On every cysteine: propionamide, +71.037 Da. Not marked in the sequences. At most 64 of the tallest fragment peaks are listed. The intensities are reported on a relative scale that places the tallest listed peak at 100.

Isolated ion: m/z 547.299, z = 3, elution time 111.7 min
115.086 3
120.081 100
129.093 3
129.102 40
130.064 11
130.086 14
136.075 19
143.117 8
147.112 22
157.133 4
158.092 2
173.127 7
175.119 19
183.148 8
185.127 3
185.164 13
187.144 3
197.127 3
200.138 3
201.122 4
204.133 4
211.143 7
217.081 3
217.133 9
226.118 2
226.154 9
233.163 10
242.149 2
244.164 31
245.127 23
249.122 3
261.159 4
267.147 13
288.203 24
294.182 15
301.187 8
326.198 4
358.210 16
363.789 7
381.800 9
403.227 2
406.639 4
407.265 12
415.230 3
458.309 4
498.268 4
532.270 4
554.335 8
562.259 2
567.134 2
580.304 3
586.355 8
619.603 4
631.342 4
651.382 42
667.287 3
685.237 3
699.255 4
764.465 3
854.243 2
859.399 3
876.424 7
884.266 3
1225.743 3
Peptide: VKDTFNGNLPFLFK (prob. 90%)
PTMs: none
Calculated mass: 1638.8770 Da
Matched intensity: 47%
Bonds covered: 6 of 13
Species: Homo sapiens
Observed mass: 1638.875 Da
Marked peaks: y1+ 147.112 | y2+ 294.182 | y3+ 407.265 | y3++ 204.133 | y4+ 554.335 | y5+ 651.382 | y5++ 326.198 | y6+ 764.465 | b8+ 876.424 | y1-H2O+ 129.102 | y1-NH3+ 130.086 | b2-NH3+ 211.143 | b8-NH3+ 859.399 | int(LPF) 358.210 | imm(F) 120.081

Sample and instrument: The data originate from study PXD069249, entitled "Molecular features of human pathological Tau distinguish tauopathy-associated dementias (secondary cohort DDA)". The origin of the sample is Homo sapiens. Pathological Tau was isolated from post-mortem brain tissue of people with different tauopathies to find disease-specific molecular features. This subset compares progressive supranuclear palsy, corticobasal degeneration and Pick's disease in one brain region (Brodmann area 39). Brain homogenised, sarkosyl-insoluble fraction isolated, FASP digestion with trypsin, C18 desalting; nanoLC (120 min gradient, C18) on Q Exactive, label-free DDA with HCD. Conditions of this sample: material: brain tissue, Brodmann area 39; extract: sarkosyl-insoluble fraction; clinical group: corticobasal degeneration. Cleavage enzyme: trypsin. Spectra were acquired by HCD fragmentation; the instrument was Q Exactive HF.